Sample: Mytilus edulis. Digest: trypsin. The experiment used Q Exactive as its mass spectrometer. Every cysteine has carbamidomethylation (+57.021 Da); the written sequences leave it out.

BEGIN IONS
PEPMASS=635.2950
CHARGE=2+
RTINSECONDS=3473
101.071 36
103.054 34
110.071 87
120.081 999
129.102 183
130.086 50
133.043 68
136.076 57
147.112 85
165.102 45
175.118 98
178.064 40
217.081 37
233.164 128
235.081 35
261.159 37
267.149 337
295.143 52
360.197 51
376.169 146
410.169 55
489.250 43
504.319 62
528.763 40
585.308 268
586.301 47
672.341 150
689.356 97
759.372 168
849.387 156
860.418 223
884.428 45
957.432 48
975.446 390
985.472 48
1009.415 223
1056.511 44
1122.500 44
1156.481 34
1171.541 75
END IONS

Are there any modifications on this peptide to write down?
No modifications to list.

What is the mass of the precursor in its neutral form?
The m/z less the proton mass (1.00728), all multiplied by 2, is 1268.575 Da.

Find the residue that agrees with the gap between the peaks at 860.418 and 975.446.
The distance between the peaks is 115.028, which fits the residue mass of aspartate (D), 115.027.

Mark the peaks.
y(1) at 175.118, y(4) at 360.197, y(6) at 585.308, y(7) at 672.341, y(8) at 759.372, y(9) at 860.418, y(10) at 975.446, b(2) at 295.143, b(3) at 410.169, y(10)-18 at 957.432, a(2) at 267.149, DT internal at 217.081, imm Q at 101.071, imm F at 120.081

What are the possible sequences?
FFDTSSPQGAGR
P(correct): 0.99